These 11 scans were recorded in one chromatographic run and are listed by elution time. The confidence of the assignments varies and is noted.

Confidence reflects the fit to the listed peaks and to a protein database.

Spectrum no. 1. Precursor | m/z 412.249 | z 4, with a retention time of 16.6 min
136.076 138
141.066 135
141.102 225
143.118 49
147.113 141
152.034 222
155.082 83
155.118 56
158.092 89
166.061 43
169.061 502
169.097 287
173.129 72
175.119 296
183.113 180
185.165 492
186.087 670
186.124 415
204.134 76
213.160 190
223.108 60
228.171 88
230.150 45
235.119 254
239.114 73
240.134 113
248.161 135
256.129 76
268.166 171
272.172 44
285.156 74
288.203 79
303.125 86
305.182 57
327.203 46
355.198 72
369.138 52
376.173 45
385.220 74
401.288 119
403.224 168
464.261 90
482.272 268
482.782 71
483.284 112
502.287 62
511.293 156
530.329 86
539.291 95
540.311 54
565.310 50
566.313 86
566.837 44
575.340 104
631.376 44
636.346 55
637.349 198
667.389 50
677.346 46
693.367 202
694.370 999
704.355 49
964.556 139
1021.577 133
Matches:
1) GQVLVKPGTVK(+57.02)PHTK (likely)
Peaks accounted for:
147.113  y1+
158.092  a2+
169.061  b2-NH3+
186.087  b2+
230.150  y2-H2O+
248.161  y2+
256.129  PGT internal
285.156  b3+
355.198  PGTV internal
385.220  y3+
464.261  y4-H2O+
482.272  y4+
502.287  y9-H2O++
511.293  y9++
540.311  PGTVK(+57.02) internal
575.340  y10++
667.389  y5+
1021.577  y9+

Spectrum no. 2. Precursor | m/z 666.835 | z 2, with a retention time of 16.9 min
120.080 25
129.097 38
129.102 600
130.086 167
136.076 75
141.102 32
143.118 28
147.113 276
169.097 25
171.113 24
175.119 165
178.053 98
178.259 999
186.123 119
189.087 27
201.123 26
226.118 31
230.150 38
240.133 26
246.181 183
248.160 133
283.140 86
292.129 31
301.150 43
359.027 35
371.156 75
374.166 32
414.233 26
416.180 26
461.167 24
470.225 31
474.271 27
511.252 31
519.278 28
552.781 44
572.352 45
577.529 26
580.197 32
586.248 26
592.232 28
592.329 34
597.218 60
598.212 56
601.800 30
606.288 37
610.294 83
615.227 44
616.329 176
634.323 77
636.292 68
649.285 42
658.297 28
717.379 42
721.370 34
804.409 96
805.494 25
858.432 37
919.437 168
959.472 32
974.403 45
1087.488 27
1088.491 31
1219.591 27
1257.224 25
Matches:
1) LN(+0.98)GKDSTPTGDVK (near certain)
Elemental formula: C55H93N15O23; Order not shown by the fragments: G3-K4, T9-D11
Peaks accounted for:
129.102  y1-H2O+
130.086  y1-NH3+
147.113  y1+
201.123  a2+
246.181  y2+
301.150  N(+0.98)GK internal
371.156  PTGD internal
414.233  b4+
416.180  N(+0.98)GKD internal
470.225  PTGDV internal
511.252  b5-H2O+
519.278  y5+
552.781  y11++
610.294  y12++
616.329  y6+
717.379  y7+
804.409  y8+
919.437  y9+
1087.488  b11+
1088.491  b11+ iso1

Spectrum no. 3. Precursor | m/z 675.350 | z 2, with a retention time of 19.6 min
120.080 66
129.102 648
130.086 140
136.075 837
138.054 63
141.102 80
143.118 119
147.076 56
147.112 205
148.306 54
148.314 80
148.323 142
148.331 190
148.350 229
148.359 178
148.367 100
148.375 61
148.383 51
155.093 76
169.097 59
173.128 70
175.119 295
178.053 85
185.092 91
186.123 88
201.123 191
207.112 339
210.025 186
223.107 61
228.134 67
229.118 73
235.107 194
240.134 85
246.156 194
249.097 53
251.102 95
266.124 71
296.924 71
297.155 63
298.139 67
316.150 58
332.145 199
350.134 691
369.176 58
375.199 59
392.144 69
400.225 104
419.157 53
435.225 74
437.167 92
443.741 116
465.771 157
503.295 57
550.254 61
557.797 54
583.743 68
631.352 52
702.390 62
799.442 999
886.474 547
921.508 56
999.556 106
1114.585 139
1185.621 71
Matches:
1) YADLSPAQKAER at M+1 (near certain)
Elemental formula: C58H93N17O20; Order not shown by the fragments: A10-E11
Peaks accounted for:
136.075  imm(Y)
141.102  PA-CO internal
169.097  PA internal
173.128  LS-CO internal
175.119  y1+
185.092  SP internal
201.123  LS internal
207.112  a2+
229.118  DL internal
235.107  b2+
297.155  PAQ internal
298.139  DLS-H2O internal
316.150  DLS internal
350.134  b3+
375.199  y3+
400.225  y7++
435.225  y8-NH3++
443.741  y8++
503.295  y4+
550.254  b5+
557.797  y10++
631.352  y5+
702.390  y6+
799.442  y7+
886.474  y8+
999.556  y9+
1114.585  y10+
1185.621  y11+

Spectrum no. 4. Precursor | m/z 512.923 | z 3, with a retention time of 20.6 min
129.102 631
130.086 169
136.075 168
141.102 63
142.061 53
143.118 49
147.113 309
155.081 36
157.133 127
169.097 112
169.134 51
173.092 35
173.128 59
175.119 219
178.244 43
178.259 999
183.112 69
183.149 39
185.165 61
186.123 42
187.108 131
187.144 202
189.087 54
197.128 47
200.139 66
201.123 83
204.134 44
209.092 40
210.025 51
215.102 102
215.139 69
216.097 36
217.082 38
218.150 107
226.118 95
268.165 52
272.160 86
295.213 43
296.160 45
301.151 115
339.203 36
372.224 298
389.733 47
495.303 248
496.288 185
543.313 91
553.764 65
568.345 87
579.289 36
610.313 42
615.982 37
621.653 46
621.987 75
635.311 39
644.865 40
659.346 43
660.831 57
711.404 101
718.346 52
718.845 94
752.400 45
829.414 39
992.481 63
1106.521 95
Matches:
1) VDTINYDRPENAK at M+2 (near certain)
Elemental formula: C65H103N19O24; Order not shown by the fragments: T3-I4, D7-N11
Peaks accounted for:
129.102  y1-H2O+
130.086  y1-NH3+
136.075  imm(Y)
147.113  y1+
187.108  a2+
200.139  y2-H2O+
201.123  y2-NH3+
215.102  b2+
218.150  y2+
553.764  y9++
660.831  y11++
718.346  y12++
718.845  y12++ iso1
829.414  y7+
992.481  y8+
1106.521  y9+

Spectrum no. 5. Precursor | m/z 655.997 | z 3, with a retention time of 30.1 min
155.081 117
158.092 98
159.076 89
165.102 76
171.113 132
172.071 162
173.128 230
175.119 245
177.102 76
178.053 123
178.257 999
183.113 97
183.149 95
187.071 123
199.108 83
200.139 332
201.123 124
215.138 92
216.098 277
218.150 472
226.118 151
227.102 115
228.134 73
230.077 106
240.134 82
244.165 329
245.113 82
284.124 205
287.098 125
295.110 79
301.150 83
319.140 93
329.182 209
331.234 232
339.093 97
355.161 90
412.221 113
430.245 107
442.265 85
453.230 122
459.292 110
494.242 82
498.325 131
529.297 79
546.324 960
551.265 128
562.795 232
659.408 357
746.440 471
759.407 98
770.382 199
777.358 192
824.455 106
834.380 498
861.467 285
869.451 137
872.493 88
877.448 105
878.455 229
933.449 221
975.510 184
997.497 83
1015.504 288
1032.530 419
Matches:
1) AKFM(+15.99)GPEGVGNDSISQIAK at M+1 (near certain)
Elemental formula: C84H137N23O29S; Order not shown by the fragments: A1-K2, F3-M4, P6-E7, A18-K19
Peaks accounted for:
155.081  GP internal
159.076  EG-CO internal
165.102  b3-H2O++
172.071  GN internal
183.113  b2-NH3+
187.071  EG internal
199.108  PE-CO internal
200.139  b2+
201.123  y2-NH3+
216.098  SQ internal
218.150  y2+
227.102  PE internal
230.077  ND internal
284.124  GPE internal
287.098  GND internal
295.110  FM(+15.99) internal
329.182  ISQ internal
331.234  y3+
430.245  b4-CH4SO+
442.265  y4-NH3+
459.292  y4+
494.242  b4+
529.297  y5-NH3+
546.324  y5+
551.265  b5+
659.408  y6+
746.440  y7+
770.382  b8-CH4SO+
777.358  b7+
834.380  b8+
861.467  y8+
869.451  b9-CH4SO+
933.449  b9+
975.510  y9+
1015.504  y10-NH3+
1032.530  y10+

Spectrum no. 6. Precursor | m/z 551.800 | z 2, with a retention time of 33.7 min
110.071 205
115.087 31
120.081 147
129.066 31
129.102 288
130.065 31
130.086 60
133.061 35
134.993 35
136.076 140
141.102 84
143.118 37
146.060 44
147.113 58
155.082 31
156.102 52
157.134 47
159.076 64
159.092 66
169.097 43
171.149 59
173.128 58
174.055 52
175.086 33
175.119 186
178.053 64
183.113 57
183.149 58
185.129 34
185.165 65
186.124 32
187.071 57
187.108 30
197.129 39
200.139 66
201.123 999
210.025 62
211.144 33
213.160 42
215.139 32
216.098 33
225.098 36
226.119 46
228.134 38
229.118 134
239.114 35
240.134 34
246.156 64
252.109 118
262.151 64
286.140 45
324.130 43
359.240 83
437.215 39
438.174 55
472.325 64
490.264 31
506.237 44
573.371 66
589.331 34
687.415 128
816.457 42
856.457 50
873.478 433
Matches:
1) DIGENTILAR at M+1 (near certain)
Elemental formula: C46H80N14O17; Order not shown by the fragments: D1-I2
Peaks accounted for:
157.134  LA-CO internal
159.076  GE-CO internal
175.119  y1+
185.129  LA internal
187.071  GE internal
197.129  TI-H2O internal
201.123  a2+
215.139  TI internal
216.098  NT internal
229.118  b2+
246.156  y2+
286.140  b3+
359.240  y3+
472.325  y4+
573.371  y5+
687.415  y6+
816.457  y7+
873.478  y8+

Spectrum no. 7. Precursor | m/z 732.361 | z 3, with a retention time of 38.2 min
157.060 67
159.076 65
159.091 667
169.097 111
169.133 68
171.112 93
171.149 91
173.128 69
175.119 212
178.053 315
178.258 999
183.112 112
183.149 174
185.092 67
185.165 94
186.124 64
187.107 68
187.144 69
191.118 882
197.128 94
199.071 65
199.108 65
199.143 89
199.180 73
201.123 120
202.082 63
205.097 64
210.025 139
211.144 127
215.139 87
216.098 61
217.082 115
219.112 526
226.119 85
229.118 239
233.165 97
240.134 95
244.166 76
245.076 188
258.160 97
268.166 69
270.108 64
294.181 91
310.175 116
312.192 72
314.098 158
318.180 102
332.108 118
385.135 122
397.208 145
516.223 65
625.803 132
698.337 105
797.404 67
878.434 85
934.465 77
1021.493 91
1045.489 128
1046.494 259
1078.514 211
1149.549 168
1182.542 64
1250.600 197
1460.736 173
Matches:
1) AFLDESAPLTAGSHVDSVSYK at M+1 (near certain)
Elemental formula: C97H148N24O34; Order not shown by the fragments: A1-F2, L3-A7, P8-L9, D16-V18, Y20-K21
Peaks accounted for:
191.118  a2+
199.108  y3++
216.098  AGS internal
219.112  b2+
294.181  PLT-H2O internal
310.175  y2+
312.192  PLT internal
314.098  DES-H2O internal
332.108  DES internal
397.208  y3+
625.803  y12++
698.337  y6+
797.404  y7+
934.465  y8+
1021.493  y9+
1078.514  y10+
1149.549  y11+
1250.600  y12+
1460.736  y14+

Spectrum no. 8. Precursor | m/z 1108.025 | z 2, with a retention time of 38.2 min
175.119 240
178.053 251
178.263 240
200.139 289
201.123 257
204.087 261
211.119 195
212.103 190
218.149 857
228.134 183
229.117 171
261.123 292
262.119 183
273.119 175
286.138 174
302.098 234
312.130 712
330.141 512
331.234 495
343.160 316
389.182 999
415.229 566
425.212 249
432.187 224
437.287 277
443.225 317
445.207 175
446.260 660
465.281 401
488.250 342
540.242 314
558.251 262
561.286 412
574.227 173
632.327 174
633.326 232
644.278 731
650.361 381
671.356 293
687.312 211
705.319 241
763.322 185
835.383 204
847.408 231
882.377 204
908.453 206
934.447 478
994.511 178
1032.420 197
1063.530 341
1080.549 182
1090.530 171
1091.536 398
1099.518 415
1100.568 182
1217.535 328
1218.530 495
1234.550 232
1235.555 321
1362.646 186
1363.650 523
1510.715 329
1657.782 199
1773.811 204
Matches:
1) SGAGGIDFFKQGDSGSAADDLAK at M+1 (near certain)
Elemental formula: C94H144N26O36; Order not shown by the fragments: S1-G4, Q11-D13, G15-A17, A22-K23
Peaks accounted for:
200.139  y2-H2O+
201.123  y2-NH3+
218.149  y2+
228.134  GGI internal
273.119  b4+
286.138  GID internal
302.098  ADD internal
312.130  b5-H2O+
330.141  b5+
331.234  y3+
343.160  GGID internal
415.229  a6+
425.212  b6-H2O+
443.225  b6+
446.260  y4+
540.242  b7-H2O+
558.251  b7+
561.286  y5+
632.327  y6+
633.326  y6+ iso1
687.312  b8-H2O+
705.319  b8+
847.408  y9+
934.447  y10+
1090.530  b11-H2O+
1091.536  b11-H2O+ iso1
1217.535  y13-NH3+
1218.530  y13-NH3+ iso1
1234.550  y13+
1235.555  y13+ iso1
1362.646  y14+
1363.650  y14+ iso1

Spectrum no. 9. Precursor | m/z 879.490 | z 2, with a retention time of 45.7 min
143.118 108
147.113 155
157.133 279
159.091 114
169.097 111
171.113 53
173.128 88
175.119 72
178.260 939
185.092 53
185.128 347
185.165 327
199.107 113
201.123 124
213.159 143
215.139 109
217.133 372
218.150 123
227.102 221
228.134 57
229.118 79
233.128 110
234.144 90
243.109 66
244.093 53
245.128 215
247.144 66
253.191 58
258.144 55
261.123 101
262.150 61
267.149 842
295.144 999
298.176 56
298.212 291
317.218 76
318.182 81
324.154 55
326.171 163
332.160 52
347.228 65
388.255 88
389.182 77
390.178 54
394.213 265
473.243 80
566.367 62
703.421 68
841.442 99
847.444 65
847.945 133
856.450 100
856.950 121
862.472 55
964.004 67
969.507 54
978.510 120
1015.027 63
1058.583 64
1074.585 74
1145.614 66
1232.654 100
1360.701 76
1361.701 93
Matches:
1) AILVESAEELNSLAVAK at M+1 (very likely)
Elemental formula: C77H133N19O27; Order not shown by the fragments: A1-I2, E5-L13
Peaks accounted for:
147.113  y1+
157.133  a2+
185.128  b2+
201.123  y2-NH3+
218.150  y2+
298.212  b3+
317.218  y3+
388.255  y4+
1360.701  y13+
1361.701  y13+ iso1

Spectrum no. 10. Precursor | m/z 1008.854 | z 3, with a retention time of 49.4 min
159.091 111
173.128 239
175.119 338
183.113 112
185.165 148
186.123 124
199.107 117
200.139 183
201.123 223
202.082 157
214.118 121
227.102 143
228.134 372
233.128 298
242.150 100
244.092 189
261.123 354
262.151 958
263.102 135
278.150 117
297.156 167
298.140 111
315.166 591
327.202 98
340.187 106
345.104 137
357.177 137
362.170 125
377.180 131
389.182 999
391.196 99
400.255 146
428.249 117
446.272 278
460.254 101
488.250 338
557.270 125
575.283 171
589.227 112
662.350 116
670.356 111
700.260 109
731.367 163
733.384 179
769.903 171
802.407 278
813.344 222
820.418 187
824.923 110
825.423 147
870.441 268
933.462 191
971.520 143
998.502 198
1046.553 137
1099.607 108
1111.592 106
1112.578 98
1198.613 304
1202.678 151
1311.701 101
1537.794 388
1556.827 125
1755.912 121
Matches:
1) ISNLQDFVLNVDQPEISLQHATDSALR at M+1 (near certain)
Elemental formula: C131H211N37O45; Order not shown by the fragments: I1-S2, Q5-Q13, P14-E15, T22-D23, S24-L26
Peaks accounted for:
173.128  a2+
175.119  y1+
183.113  b2-H2O+
201.123  b2+
297.156  b3-H2O+
298.140  b3-NH3+
315.166  b3+
327.202  VLN internal
340.187  PEI internal
357.177  LQD internal
362.170  DFV internal
400.255  a4+
428.249  b4+
446.272  y4+
662.350  y6+
733.384  y7+
824.923  y15-NH3++
825.423  y15-NH3++ iso1
870.441  y8+
998.502  y9+
1111.592  y10+
1198.613  y11+
1311.701  y12+
1537.794  y14+

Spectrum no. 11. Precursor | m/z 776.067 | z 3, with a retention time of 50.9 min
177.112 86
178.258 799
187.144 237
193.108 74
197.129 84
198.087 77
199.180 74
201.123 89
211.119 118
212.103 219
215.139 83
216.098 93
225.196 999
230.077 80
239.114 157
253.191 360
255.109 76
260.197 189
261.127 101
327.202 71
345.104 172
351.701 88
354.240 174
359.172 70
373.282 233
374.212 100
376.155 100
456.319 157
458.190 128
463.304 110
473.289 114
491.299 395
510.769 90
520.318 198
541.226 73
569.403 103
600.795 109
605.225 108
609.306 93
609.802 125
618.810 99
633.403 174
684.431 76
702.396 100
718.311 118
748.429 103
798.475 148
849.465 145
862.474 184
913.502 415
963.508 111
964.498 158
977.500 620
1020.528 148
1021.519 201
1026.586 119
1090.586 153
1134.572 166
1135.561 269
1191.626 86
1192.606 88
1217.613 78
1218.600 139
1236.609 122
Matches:
1) DIIESYGAQLTLGDSALGGAAFR at M+1 (toss-up)
Peaks accounted for:
201.123  a2+
609.306  y13-H2O++
609.802  y13-NH3++
849.465  y9+
964.498  y10+
1021.519  y11+
1134.572  y12+
1217.613  y13-H2O+
1218.600  y13-NH3+

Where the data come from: The peptides result from digestion with trypsin. Tandem mass spectra were obtained on Orbitrap Fusion Lumos by means of HCD fragmentation.